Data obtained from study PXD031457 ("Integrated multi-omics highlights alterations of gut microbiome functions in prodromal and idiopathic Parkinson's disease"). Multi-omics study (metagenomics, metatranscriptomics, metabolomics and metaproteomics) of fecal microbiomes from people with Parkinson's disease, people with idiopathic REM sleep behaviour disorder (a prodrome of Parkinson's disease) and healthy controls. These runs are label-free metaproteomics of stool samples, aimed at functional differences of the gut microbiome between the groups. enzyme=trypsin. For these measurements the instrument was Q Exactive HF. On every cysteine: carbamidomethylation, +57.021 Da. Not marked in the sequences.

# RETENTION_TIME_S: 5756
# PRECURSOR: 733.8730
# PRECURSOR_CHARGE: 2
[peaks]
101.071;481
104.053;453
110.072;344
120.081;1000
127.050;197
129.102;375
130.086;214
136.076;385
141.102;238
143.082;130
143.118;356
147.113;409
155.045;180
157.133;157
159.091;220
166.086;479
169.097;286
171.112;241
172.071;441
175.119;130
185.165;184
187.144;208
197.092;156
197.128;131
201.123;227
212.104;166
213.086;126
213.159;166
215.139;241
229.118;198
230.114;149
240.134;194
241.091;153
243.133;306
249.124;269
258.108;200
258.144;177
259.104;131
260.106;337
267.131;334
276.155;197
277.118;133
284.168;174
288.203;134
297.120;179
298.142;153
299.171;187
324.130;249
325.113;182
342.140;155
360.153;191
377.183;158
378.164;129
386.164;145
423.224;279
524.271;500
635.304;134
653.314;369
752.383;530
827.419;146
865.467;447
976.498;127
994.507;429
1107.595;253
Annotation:
120.081 → imm F
752.383 → y6
524.271 → y4
865.467 → y7
172.071 → b2
994.507 → y8
147.113 → y1
129.102 → y1-H2O
653.314 → y5
423.224 → y3
1107.595 → y9
130.086 → y1-NH3
276.155 → y2
360.153 → b4
155.045 → b2-NH3
258.144 → y2-H2O
342.140 → b4-H2O
241.091 → b3-H2O
635.304 → y5-H2O
259.104 → b3
378.164 → int(ETF)
976.498 → y8-H2O
ID: GNSTLEIVETFEK (prob. 99%)
Modified residues: none | Molecular formula: C64H103N15O24 | Monoisotopic mass: 1465.7300 Da | Error: +1.0 ppm | Matched intensity: 42% | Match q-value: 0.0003 | Order not fixed by the main ion series: G1-N2